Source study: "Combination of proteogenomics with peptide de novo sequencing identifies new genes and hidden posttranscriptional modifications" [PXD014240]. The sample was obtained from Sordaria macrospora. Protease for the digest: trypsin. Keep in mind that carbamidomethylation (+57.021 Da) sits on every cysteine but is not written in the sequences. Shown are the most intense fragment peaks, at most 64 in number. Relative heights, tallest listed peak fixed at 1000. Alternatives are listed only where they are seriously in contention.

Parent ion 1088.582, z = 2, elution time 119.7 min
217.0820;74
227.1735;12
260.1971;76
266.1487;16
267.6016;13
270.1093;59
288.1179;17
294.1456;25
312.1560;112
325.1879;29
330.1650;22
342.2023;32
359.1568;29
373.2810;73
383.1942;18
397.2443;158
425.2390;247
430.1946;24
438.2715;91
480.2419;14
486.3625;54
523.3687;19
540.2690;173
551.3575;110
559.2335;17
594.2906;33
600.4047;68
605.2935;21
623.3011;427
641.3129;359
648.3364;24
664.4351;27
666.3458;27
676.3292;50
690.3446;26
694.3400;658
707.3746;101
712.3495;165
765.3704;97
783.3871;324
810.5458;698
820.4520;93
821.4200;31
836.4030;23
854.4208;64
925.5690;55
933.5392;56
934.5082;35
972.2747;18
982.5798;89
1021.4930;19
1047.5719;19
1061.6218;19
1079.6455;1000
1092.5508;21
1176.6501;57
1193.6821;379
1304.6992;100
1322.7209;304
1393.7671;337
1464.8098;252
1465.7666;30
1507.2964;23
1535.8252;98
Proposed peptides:
1. [Gln->pyro-Glu]-QSLLDTAAAENPGDPLNLILK, 99%
Modified residues: cyclisation to pyroglutamate on the N-terminus; Cleavages seen: 16 of 20; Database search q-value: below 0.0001; Order not shown by the fragments: Q1-L3, P15-L16, L20-K21
Labelled peaks: {"217.0820": "internal DT", "227.1735": "internal LL", "260.1971": "y2", "270.1093": "internal PGD", "288.1179": "internal DTA", "294.1456": "b3-H2O", "312.1560": "b3", "325.1879": "internal PLN", "330.1650": "internal LDT", "342.2023": "internal LLD", "359.1568": "internal DTAA", "373.2810": "y3", "383.1942": "internal GDPL", "397.2443": "a4", "425.2390": "b4", "438.2715": "internal PLNL", "480.2419": "internal PGDPL", "486.3625": "y4", "540.2690": "b5", "551.3575": "internal PLNLI", "594.2906": "internal PGDPLN", "600.4047": "y5", "623.3011": "b6-H2O", "641.3129": "b6", "664.4351": "internal PLNLIL", "694.3400": "b7-H2O", "712.3495": "b7", "765.3704": "b8-H2O", "783.3871": "b8", "810.5458": "y7", "836.4030": "b9-H2O", "854.4208": "b9", "925.5690": "y8", "982.5798": "y9", "1061.6218": "y10-H2O", "1079.6455": "y10", "1176.6501": "y11-NH3", "1193.6821": "y11", "1304.6992": "y12-H2O", "1322.7209": "y12", "1393.7671": "y13", "1464.8098": "y14", "1535.8252": "y15"}